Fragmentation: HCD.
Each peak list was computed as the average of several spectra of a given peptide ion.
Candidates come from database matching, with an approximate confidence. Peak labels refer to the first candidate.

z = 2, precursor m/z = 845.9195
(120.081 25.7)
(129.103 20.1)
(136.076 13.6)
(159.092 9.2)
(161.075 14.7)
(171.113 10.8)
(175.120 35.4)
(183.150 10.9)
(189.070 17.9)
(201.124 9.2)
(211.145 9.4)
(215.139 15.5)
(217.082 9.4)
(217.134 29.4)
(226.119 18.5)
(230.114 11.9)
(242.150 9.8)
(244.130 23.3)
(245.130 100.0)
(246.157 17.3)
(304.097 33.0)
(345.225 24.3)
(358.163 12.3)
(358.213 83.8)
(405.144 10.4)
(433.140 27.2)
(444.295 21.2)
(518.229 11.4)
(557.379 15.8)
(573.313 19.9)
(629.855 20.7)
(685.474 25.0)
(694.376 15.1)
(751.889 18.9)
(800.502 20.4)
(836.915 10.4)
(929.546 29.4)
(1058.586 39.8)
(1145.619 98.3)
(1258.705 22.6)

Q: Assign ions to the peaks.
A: 161.075 (a2) | 171.113 (int. VA) | 175.120 (y1) | 189.070 (b2) | 201.124 (int. LS) | 217.082 (int. SE) | 244.130 (int. DK) | 246.157 (y2) | 304.097 (b3) | 345.225 (y3) | 358.163 (int. DEL) | 405.144 (a4) | 433.140 (b4) | 444.295 (y4) | 557.379 (y5) | 573.313 (y10^2) | 629.855 (y11^2) | 685.474 (y6) | 694.376 (y12^2) | 751.889 (y13^2) | 800.502 (y7) | 836.915 (precursor-H2O^2) | 929.546 (y8) | 1058.586 (y9) | 1145.619 (y10) | 1258.705 (y11)

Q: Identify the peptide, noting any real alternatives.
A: GMDELSEEDKLVVAR - 99%

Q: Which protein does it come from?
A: ATP synthase subunit beta (atpD, P0ABB4), residues 379 to 393.

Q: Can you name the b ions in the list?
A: b2, b3 and b4.